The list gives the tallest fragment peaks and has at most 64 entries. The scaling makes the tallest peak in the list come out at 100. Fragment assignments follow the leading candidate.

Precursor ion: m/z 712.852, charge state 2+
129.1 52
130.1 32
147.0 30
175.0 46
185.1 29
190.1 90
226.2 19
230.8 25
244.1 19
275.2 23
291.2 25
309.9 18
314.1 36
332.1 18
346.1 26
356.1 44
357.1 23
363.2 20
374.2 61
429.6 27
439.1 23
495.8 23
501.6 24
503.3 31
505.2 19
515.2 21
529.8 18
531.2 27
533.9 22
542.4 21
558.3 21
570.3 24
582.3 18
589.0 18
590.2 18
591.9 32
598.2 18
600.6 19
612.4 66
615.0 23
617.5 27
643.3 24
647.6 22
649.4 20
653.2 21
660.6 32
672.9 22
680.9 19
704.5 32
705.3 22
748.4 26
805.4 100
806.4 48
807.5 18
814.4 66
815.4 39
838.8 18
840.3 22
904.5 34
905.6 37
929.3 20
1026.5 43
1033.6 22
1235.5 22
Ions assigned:
mz,ion
129.1,y1-H2O
147.0,y1
190.1,b1
275.2,y2
291.2,b2
374.2,b3-H2O or y3
503.3,y4
643.3,y6-H2O
748.4,y7
805.4,y8
806.4,y8 13C
904.5,y9
1033.6,y10
1235.5,y12
Assignment: (+42.01)-M(+15.99)TTEVGSASEVKK, firm
Calculated monoisotopic mass: 1423.6865 Da; Bond coverage: 9 of 12; Organism: Mus musculus; Observed mass: 1423.689 Da; Order not shown by the fragments: S7-S9, E10-V11

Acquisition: Organism of origin: Mus musculus. The sample: material: endothelial cells. Data were collected on Orbitrap Fusion Lumos. The fragment scans are low resolution (about ±0.5 m/z).